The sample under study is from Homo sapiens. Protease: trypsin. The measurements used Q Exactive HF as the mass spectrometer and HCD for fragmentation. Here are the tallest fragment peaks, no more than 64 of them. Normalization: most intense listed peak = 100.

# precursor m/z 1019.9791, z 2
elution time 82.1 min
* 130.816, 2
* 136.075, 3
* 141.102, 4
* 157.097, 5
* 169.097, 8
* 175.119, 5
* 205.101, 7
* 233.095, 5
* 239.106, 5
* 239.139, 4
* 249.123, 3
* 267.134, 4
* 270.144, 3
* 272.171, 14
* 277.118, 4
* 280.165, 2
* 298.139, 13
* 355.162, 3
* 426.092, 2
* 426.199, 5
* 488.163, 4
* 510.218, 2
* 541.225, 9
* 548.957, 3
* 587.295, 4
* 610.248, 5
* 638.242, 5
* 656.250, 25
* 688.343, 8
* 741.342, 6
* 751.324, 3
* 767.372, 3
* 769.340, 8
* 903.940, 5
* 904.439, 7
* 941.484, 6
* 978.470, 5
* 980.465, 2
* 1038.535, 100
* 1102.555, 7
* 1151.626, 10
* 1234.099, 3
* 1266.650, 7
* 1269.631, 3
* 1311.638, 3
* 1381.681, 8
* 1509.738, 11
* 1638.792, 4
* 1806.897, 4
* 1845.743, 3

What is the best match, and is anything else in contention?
{"TMPAEGADDIPGPVTWEPR": "99%"}

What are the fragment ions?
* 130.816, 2 none
* 136.075, 3 none
* 141.102, 4 PA-CO internal
* 157.097, 5 none
* 169.097, 8 PA internal
* 175.119, 5 y(1)
* 205.101, 7 a(2)
* 233.095, 5 b(2)
* 239.106, 5 none
* 239.139, 4 none
* 249.123, 3 none
* 267.134, 4 none
* 270.144, 3 none
* 272.171, 14 y(2)
* 277.118, 4 none
* 280.165, 2 none
* 298.139, 13 PAE internal
* 355.162, 3 PAEG internal
* 426.092, 2 none
* 426.199, 5 PAEGA internal
* 488.163, 4 none
* 510.218, 2 none
* 541.225, 9 PAEGAD internal
* 548.957, 3 none
* 587.295, 4 y(4)
* 610.248, 5 none
* 638.242, 5 none
* 656.250, 25 none
* 688.343, 8 y(5)
* 741.342, 6 none
* 751.324, 3 none
* 767.372, 3 none
* 769.340, 8 none
* 903.940, 5 y(17)++
* 904.439, 7 y(17)++ isotope
* 941.484, 6 y(8)
* 978.470, 5 none
* 980.465, 2 none
* 1038.535, 100 y(9)
* 1102.555, 7 none
* 1151.626, 10 y(10)
* 1234.099, 3 none
* 1266.650, 7 y(11)
* 1269.631, 3 none
* 1311.638, 3 none
* 1381.681, 8 y(12)
* 1509.738, 11 y(14)
* 1638.792, 4 y(15)
* 1806.897, 4 y(17)
* 1845.743, 3 none

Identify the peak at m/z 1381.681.
The m/z 1381.681 peak is y(12), meaning the last 12 residues (DDIPGPVTWEPR), charge 1+.

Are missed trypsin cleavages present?
No.

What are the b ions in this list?
b2.

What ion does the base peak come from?
Assignment for m/z 1038.535: y(9), i.e. the last 9 residues (PGPVTWEPR), charge 1+.